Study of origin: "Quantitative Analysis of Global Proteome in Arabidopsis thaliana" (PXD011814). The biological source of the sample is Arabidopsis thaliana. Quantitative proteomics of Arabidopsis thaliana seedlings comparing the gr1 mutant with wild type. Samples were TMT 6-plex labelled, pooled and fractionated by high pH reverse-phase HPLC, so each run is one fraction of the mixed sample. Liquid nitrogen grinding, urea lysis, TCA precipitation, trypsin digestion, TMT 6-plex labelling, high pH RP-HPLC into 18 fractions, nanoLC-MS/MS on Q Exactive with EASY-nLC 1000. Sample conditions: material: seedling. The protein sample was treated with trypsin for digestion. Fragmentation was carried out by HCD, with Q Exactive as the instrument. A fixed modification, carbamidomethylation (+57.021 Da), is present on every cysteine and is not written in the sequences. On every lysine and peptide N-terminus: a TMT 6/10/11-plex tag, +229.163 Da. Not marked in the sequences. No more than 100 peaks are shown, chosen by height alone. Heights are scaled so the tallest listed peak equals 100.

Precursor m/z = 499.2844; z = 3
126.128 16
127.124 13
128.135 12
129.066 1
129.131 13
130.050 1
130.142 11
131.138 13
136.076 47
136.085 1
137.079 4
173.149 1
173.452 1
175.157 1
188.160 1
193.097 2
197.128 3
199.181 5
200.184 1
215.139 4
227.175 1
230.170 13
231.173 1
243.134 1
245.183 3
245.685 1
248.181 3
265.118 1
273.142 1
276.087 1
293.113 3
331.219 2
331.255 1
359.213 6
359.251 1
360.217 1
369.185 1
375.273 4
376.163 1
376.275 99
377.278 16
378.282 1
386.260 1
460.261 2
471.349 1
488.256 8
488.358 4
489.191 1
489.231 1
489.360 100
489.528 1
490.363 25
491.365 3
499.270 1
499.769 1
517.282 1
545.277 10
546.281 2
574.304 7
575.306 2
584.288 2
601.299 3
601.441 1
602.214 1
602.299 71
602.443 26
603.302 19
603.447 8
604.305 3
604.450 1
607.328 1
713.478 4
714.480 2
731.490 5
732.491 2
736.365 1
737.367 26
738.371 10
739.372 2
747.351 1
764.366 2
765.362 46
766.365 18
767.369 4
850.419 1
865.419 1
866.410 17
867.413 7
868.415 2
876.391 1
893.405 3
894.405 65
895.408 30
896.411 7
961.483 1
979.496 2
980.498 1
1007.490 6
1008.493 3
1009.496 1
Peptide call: EEGGYEIIK [near certain, 99%]
Modifications: only the fixed ones; Calculated mass: 1494.8336 Da; Precursor mass error: -1.5 ppm; Matched intensity: 95%; Bond coverage: 8 of 8; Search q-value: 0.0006
What each peak is:
376.275: y1
489.360: y2
245.183: y2^2
602.443: y3
731.490: y4
359.213: b1
488.256: b2
545.277: b3
602.299: b4
765.362: b5
894.405: b6
1007.490: b7
359.251: y1-NH3
471.349: y2-H2O
713.478: y4-H2O
584.288: b4-H2O
747.351: b5-H2O
876.391: b6-H2O
331.219: a1
460.261: a2
517.282: a3
574.304: a4
737.367: a5
866.410: a6
979.496: a7
199.181: internal II-CO
215.139: internal EI-CO
227.175: internal II
243.134: internal EI
265.118: internal YE-CO
293.113: internal YE
136.076: Y immonium
230.170: cleaved tag
126.128: reporter ion
127.124: reporter ion
128.135: reporter ion
129.131: reporter ion
130.142: reporter ion
131.138: reporter ion
137.079: Y immonium M+1
200.184: internal II-CO M+1
231.173: cleaved tag M+1
245.685: y2^2 M+1
360.217: b1 M+1
377.278: y1 M+1
378.282: y1 M+2
490.363: y2 M+1
491.365: y2 M+2
546.281: b3 M+1
575.306: a4 M+1
603.302: b4 M+1
603.447: y3 M+1
604.305: b4 M+2
604.450: y3 M+2
714.480: y4-H2O M+1
732.491: y4 M+1
738.371: a5 M+1
739.372: a5 M+2
766.365: b5 M+1
767.369: b5 M+2
867.413: a6 M+1
868.415: a6 M+2
895.408: b6 M+1
896.411: b6 M+2
980.498: a7 M+1
1008.493: b7 M+1
1009.496: b7 M+2